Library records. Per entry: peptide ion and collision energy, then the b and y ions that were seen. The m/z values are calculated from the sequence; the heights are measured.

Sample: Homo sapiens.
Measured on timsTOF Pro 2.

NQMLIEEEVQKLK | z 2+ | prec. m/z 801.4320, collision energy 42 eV
m/z 243.109: 263 [b2]
m/z 260.197: 646 [y2]
m/z 374.149: 580 [b3]
m/z 388.292: 562 [y3]
m/z 487.233: 389 [b4]
m/z 516.350: 263 [y4]
m/z 600.317: 467 [b5]
m/z 615.419: 999 [y5]
m/z 729.360: 293 [b6]
m/z 744.461: 425 [y6]
m/z 858.403: 144 [b7]
m/z 873.504: 323 [y7]
m/z 987.445: 425 [b8]
m/z 1002.547: 383 [y8]
m/z 1086.514: 269 [b9]
m/z 1115.631: 592 [y9]
m/z 1214.572: 299 [b10]
m/z 1228.715: 604 [y10]
m/z 1359.755: 263 [y11]

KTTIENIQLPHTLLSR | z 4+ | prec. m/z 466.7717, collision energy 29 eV
m/z 230.150: 446 [b2]
m/z 363.716: 806 [y6++]
m/z 375.235: 575 [y3]
m/z 412.243: 591 [y7++]
m/z 444.282: 236 [b4]
m/z 488.319: 290 [y4]
m/z 573.324: 940 [b5]
m/z 589.356: 999 [y10++]
m/z 589.367: 419 [y5]
m/z 646.378: 596 [y11++]
m/z 687.367: 510 [b6]
m/z 726.426: 161 [y6]
m/z 823.478: 660 [y7]
m/z 936.562: 328 [y8]
m/z 1064.621: 48 [y9]

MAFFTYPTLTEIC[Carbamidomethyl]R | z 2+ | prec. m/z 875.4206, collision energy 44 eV
m/z 350.153: 351 [b3]
m/z 497.222: 451 [b4]
m/z 577.276: 235 [y4]
m/z 598.269: 528 [b5]
m/z 678.324: 259 [y5]
m/z 761.333: 298 [b6]
m/z 791.408: 226 [y6]
m/z 892.456: 360 [y7]
m/z 989.508: 999 [y8]
m/z 1152.572: 226 [y9]
m/z 1253.620: 173 [y10]
m/z 1400.688: 168 [y11]

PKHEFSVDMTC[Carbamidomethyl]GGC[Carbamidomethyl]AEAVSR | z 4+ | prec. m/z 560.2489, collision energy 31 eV
m/z 262.151: 620 [y2]
m/z 361.219: 503 [y3]
m/z 396.687: 999 [y7++]
m/z 432.257: 539 [y4]
m/z 470.730: 518 [b8++]
m/z 536.250: 496 [b9++]
m/z 561.299: 554 [y5]
m/z 586.774: 554 [b10++]
m/z 632.336: 547 [y6]
m/z 639.325: 561 [b5]
m/z 666.789: 394 [b11++]
m/z 695.300: 460 [b12++]
m/z 723.811: 809 [b13++]
m/z 726.357: 350 [b6]
m/z 792.367: 452 [y7]
m/z 825.425: 277 [b7]
m/z 849.388: 460 [y8]
m/z 906.410: 539 [y9]
m/z 940.452: 387 [b8]
m/z 1071.493: 460 [b9]
m/z 1172.541: 539 [b10]
m/z 1389.593: 73 [b12]

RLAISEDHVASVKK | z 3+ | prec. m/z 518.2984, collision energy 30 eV
m/z 275.208: 181 [y2]
m/z 374.276: 325 [y3]
m/z 384.740: 442 [y7++]
m/z 442.253: 999 [y8++]
m/z 454.314: 271 [b4]
m/z 461.741: 282 [b8++]
m/z 511.275: 245 [b9++]
m/z 532.345: 198 [y5]
m/z 541.346: 148 [b5]
m/z 546.793: 382 [b10++]
m/z 550.291: 325 [y10++]
m/z 590.309: 241 [b11++]
m/z 631.414: 201 [y6]
m/z 642.351: 161 [y12++]
m/z 670.388: 258 [b6]
m/z 703.891: 245 [b13++]
m/z 768.473: 124 [y7]
m/z 785.415: 627 [b7]
m/z 883.500: 235 [y8]
m/z 922.474: 174 [b8]
m/z 1021.543: 271 [b9]
m/z 1092.580: 171 [b10]

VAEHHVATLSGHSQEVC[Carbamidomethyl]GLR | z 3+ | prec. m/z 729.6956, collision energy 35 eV
m/z 571.772: 916 [y10++]
m/z 673.342: 571 [b6]
m/z 727.860: 654 [b14++]
m/z 757.873: 999 [y14++]
m/z 807.407: 987 [y15++]
m/z 875.936: 701 [y16++]
m/z 1142.537: 523 [y10]
m/z 1229.569: 119 [y11]
m/z 1443.701: 309 [y13]

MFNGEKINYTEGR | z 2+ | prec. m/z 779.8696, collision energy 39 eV
m/z 279.116: 315 [b2]
m/z 361.183: 226 [y3]
m/z 393.159: 562 [b3]
m/z 450.181: 315 [b4]
m/z 462.231: 300 [y4]
m/z 579.223: 358 [b5]
m/z 625.294: 762 [y5]
m/z 707.318: 373 [b6]
m/z 739.337: 999 [y6]
m/z 820.402: 305 [b7]
m/z 852.421: 279 [y7]
m/z 934.445: 305 [b8]
m/z 980.516: 368 [y8]
m/z 1097.508: 358 [b9]
m/z 1109.559: 189 [y9]
m/z 1166.580: 179 [y10]
m/z 1280.623: 168 [y11]
m/z 1327.599: 47 [b11]

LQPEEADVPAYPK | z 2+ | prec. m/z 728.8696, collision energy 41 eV
m/z 242.150: 137 [b2]
m/z 244.166: 431 [y2]
m/z 407.229: 999 [y3]
m/z 478.266: 323 [y4]
m/z 575.319: 671 [y5]
m/z 674.387: 470 [y6]
m/z 789.414: 299 [y7]
m/z 860.451: 279 [y8]
m/z 882.420: 470 [b8]
m/z 989.494: 289 [y9]
m/z 1118.536: 588 [y10]
m/z 1215.589: 715 [y11]

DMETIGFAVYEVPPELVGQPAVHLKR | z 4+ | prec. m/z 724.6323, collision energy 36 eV
m/z 303.214: 613 [y2]
m/z 376.117: 365 [b3]
m/z 410.761: 751 [y7++]
m/z 477.165: 467 [b4]
m/z 553.357: 576 [y4]
m/z 609.378: 715 [y11++]
m/z 647.271: 868 [b6]
m/z 722.425: 715 [y13++]
m/z 770.952: 707 [y14++]
m/z 794.339: 481 [b7]
m/z 820.486: 962 [y15++]
m/z 820.515: 532 [y7]
m/z 865.376: 262 [b8]
m/z 885.007: 999 [y16++]
m/z 964.444: 481 [b9]
m/z 966.539: 707 [y17++]
m/z 1005.595: 248 [y9]
m/z 1051.591: 438 [y19++]
m/z 1127.508: 452 [b10]
m/z 1217.748: 357 [y11]
m/z 1443.843: 131 [y13]

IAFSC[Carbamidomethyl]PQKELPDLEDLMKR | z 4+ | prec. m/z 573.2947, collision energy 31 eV
m/z 547.338: 546 [y4]
m/z 558.790: 999 [y9++]
m/z 662.365: 168 [y5]
m/z 676.312: 319 [b6]
m/z 743.900: 621 [y12++]
m/z 791.408: 898 [y6]
m/z 804.371: 403 [b7]
m/z 856.456: 730 [y14++]
m/z 904.492: 336 [y7]
m/z 928.959: 730 [b16++]
m/z 936.471: 588 [y15++]
m/z 979.987: 873 [y16++]
m/z 1019.519: 395 [y8]
m/z 1061.508: 369 [b9]
m/z 1116.572: 537 [y9]
m/z 1358.698: 672 [y11]

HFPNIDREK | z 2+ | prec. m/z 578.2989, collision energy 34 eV
m/z 285.135: 804 [b2]
m/z 432.257: 296 [y3]
m/z 547.283: 553 [y4]
m/z 774.410: 430 [y6]
m/z 871.463: 999 [y7]
m/z 1018.532: 480 [y8]

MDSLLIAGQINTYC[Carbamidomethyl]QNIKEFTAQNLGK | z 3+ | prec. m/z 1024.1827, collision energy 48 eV
m/z 247.075: 318 [b2]
m/z 334.107: 312 [b3]
m/z 447.191: 976 [b4]
m/z 559.320: 462 [y5]
m/z 560.275: 427 [b5]
m/z 568.309: 260 [y10++]
m/z 630.357: 497 [y6]
m/z 673.359: 554 [b6]
m/z 731.405: 404 [y7]
m/z 744.396: 381 [b7]
m/z 801.417: 416 [b8]
m/z 878.473: 231 [y8]
m/z 929.476: 433 [b9]
m/z 1007.516: 104 [y9]
m/z 1014.994: 185 [y17++]
m/z 1042.560: 294 [b10]
m/z 1071.536: 427 [y18++]
m/z 1135.565: 370 [y19++]
m/z 1135.611: 283 [y10]
m/z 1164.076: 710 [y20++]
m/z 1199.595: 502 [y21++]
m/z 1248.695: 445 [y11]
m/z 1256.137: 999 [y22++]
m/z 1256.614: 624 [b22++]
m/z 1257.651: 566 [b12]
m/z 1312.679: 433 [y23++]
m/z 1369.221: 243 [y24++]
m/z 1412.737: 225 [y25++]
m/z 1650.827: 52 [y14]

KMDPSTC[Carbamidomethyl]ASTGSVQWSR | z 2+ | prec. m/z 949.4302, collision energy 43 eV
m/z 375.170: 999 [b3]
m/z 576.289: 534 [y4]
m/z 675.357: 586 [y5]
m/z 819.411: 542 [y7]
m/z 820.333: 336 [b7]
m/z 891.370: 250 [b8]
m/z 1007.490: 500 [y9]
m/z 1078.528: 353 [y10]
m/z 1136.471: 319 [b11]
m/z 1238.558: 405 [y11]
m/z 1450.630: 172 [b14]
m/z 1523.691: 95 [y14]

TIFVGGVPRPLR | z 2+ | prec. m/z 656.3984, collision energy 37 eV
m/z 385.256: 999 [y3]
m/z 638.410: 387 [y5]
m/z 794.500: 225 [y7]
m/z 851.521: 338 [y8]
m/z 950.589: 506 [y9]
m/z 1097.658: 387 [y10]
m/z 1137.678: 260 [b11]